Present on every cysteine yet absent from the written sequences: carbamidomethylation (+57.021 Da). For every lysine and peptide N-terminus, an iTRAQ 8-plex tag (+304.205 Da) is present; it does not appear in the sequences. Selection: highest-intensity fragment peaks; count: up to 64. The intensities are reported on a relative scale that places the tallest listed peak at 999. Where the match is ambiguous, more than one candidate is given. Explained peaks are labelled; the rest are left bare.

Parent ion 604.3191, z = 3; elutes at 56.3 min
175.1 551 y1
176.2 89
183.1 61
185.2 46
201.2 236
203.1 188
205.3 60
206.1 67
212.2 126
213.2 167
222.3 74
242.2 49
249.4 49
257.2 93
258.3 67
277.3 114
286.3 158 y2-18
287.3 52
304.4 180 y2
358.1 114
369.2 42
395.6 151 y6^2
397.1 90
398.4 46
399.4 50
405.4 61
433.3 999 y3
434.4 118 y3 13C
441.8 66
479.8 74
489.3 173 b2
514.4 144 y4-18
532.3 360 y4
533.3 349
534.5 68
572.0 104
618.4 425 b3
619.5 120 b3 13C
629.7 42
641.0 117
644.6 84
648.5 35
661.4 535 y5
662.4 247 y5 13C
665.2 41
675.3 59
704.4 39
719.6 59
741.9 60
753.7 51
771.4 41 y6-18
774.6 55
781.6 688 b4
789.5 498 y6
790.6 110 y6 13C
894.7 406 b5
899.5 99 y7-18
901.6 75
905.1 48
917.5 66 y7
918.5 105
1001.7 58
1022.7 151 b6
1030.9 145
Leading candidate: ALEYLQQEVEER 99%
Chemical formula: C72[13C]7H127N20[15N]O27; Precursor error: -3.4 ppm; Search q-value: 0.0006; From protein: Spliceosome associated factor 3, U4/U6 recycling protein (Sart3, D3ZAS8); Neutral mass: 1809.935 Da

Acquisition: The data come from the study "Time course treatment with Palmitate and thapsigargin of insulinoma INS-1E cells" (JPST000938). Sampled organism(s): Rattus rattus. Experimental condition: material: INS-1E insulinoma cells; strain: INS-1E. Digestion enzyme: trypsin. Run on LTQ Orbitrap Velos, fragmented with CID. Fragment m/z values are accurate only to about 0.5.